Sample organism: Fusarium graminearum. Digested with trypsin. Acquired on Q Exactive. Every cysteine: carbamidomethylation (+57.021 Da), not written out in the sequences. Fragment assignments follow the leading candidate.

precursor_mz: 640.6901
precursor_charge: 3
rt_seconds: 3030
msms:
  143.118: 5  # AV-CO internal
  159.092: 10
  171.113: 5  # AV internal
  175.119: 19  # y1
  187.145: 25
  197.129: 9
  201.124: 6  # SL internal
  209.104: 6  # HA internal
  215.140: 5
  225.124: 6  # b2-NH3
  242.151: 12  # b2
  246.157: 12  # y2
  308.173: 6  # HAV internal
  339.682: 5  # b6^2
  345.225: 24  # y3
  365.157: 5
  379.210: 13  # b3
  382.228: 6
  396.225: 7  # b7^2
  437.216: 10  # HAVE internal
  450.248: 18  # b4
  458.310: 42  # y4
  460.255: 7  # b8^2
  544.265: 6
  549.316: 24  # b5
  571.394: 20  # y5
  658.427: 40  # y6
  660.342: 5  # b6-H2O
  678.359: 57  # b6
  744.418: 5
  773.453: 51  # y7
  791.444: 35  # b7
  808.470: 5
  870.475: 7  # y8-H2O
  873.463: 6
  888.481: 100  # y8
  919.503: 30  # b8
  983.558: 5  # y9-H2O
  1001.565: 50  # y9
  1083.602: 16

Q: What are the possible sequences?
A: LQHAVELQIDDSLLVAR - 0.99

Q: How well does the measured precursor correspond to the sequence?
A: We calculate m/z 640.6898, so the error is +0.4 ppm.